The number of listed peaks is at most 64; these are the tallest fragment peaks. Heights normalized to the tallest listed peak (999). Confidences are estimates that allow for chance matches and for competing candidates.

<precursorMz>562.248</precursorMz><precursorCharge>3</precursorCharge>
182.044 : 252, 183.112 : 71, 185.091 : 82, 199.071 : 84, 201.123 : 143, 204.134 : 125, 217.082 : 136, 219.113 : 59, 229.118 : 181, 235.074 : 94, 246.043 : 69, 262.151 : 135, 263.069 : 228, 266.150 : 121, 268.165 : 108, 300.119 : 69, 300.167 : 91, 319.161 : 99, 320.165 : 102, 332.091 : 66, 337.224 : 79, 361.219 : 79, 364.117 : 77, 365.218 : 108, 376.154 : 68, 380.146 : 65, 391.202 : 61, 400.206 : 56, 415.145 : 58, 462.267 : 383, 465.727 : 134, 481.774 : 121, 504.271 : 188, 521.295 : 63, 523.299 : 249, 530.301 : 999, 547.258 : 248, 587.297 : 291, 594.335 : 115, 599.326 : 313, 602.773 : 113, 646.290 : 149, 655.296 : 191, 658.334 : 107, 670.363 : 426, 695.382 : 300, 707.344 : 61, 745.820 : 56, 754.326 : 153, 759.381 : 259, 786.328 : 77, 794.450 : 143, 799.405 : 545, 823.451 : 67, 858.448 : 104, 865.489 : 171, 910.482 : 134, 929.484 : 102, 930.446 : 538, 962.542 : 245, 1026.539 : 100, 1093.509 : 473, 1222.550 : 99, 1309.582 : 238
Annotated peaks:
- 199.071: internal SE-H2O
- 201.123: a2
- 217.082: internal SE
- 229.118: b2
- 235.074: internal M(ox)S
- 262.151: y2
- 263.069: internal DM(ox)
- 300.167: y5²⁺
- 361.219: y3
- 364.117: internal M(ox)SE
- 376.154: b3
- 380.146: internal SEY
- 391.202: y7-H2O²⁺
- 400.206: y7²⁺
- 462.267: y4
- 465.727: y8²⁺
- 547.258: y9²⁺
- 599.326: y5
- 602.773: y10-H2O²⁺
- 646.290: y11-H2O²⁺
- 655.296: y11²⁺
- 670.363: y6
- 754.326: y13-CH4SO²⁺
- 786.328: y13²⁺
- 799.405: y7
- 930.446: y8
- 1093.509: y9
- 1222.550: y10
- 1309.582: y11
Proposed sequence: IDM(ox)SEYMEAHTVSR (confidence 99%)
Theoretical neutral mass: 1683.7233 Da
Bond coverage: 12 of 13
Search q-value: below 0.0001
Source protein: Probable chaperone protein ClpB 1 (clpB1, Q8KG79)
Protein positions: 205-218
Species: Chlorobaculum tepidum
Measured neutral mass: 1683.722 Da
Order not shown by the fragments: S13-R14

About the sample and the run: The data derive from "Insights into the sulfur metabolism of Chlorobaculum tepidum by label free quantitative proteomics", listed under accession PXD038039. organism=Chlorobaculum tepidum TLS. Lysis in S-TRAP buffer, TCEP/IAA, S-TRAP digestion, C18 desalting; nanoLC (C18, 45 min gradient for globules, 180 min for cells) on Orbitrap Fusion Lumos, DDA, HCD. Recorded for this sample: material: whole cell lysate; time: 40 hours post incubation. The protein sample was treated with trypsin for digestion. Frag. method: HCD.